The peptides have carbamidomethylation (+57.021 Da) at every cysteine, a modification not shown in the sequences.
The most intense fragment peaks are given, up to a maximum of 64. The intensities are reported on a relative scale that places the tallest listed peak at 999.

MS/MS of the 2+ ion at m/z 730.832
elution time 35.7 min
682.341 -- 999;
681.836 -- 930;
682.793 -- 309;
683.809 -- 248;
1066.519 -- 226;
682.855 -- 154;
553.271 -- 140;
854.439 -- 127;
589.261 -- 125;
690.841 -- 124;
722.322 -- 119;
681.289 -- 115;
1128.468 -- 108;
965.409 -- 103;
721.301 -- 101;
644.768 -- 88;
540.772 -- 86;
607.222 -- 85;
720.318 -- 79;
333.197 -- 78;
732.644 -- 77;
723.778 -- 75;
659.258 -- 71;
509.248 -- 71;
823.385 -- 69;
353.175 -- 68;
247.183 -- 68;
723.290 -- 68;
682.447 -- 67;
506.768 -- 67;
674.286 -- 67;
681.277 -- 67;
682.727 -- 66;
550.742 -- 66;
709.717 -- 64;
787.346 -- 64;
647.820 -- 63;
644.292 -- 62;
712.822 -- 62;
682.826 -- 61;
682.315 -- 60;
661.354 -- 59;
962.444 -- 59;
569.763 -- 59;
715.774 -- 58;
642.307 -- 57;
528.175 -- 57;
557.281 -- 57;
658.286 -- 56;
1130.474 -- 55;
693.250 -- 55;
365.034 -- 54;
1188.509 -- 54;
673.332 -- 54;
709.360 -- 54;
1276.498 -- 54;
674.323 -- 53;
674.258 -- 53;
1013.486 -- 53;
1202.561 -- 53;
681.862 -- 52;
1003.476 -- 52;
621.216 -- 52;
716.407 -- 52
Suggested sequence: RAS[+79.9663]PDLSTGYWK, 0.99
Chemical formula: C62H94N17O22P
Explained intensity: 43%
Bonds covered: 5 of 11
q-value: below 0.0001
Protein match: Baculoviral IAP repeat-containing protein 1 (NAIP, Q13075)
Residues: 980-991
Species: Homo sapiens
Observed mass: 1459.649 Da
What each peak is: y2 (333.197), b5-H3PO4 (509.248), y4 (553.271), b5 (607.222), precursor-H3PO4²⁺ (681.836), precursor-H3PO4²⁺ isotope (682.341), b7-H3PO4 (709.360), precursor-NH3²⁺ (722.322), y7 (854.439), b9 (965.409), y9 (1066.519), b10 (1128.468)

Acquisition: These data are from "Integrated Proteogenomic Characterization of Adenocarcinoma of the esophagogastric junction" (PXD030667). The origin of the sample is Homo sapiens. The digest was prepared with trypsin. MS instrument: autoflex.